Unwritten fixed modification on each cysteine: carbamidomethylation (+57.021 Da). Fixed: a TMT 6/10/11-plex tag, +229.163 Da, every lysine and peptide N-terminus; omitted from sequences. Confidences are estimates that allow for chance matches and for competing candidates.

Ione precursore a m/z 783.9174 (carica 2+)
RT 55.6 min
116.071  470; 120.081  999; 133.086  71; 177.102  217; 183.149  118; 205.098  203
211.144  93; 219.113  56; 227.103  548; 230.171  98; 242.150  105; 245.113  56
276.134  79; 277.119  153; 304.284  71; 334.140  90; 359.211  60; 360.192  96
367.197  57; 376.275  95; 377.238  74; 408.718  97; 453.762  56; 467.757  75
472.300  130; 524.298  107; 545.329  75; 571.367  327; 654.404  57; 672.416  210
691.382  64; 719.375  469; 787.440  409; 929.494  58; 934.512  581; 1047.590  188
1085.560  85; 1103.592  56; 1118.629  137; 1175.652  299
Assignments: {"116.071": "y1", "245.113": "y2", "359.211": "b1", "472.300": "b2", "571.367": "b3", "672.416": "b4", "787.440": "b5", "934.512": "b6", "1047.590": "b7", "1118.629": "b8", "1175.652": "b9", "227.103": "y2-H2O", "654.404": "b4-H2O", "177.102": "int. GF-CO", "205.098": "int. GF", "242.150": "int. LAG", "276.134": "int. AGF", "277.119": "int. FE", "334.140": "int. GFE", "120.081": "imm. F", "230.171": "whole tag"}
Match: EIVTN(+0.98)FLAGFEP
Assignment confidence: 0.99
Modifications: deamidation on N5
Chemical formula: C71[13C]4H112N13[15N]O22
Theoretical neutral mass: 1565.8180 Da
Share of listed intensity explained: 74%
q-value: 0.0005
Observed mass: 1565.820 Da
Order not shown by the fragments: none

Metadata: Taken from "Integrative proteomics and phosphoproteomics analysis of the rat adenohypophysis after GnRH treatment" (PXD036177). Species sampled: Rattus norvegicus. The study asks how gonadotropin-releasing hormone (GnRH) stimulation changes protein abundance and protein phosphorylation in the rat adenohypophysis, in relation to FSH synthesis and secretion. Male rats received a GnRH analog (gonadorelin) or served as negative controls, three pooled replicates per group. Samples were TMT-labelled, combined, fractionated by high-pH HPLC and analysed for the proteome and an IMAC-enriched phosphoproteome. Experimental condition: material: adenohypophysis; multiplexed conditions: negative control and GnRH (gonadorelin) treated. Digestion of the proteins employed trypsin. Instrument: Q Exactive HF; fragmentation: HCD.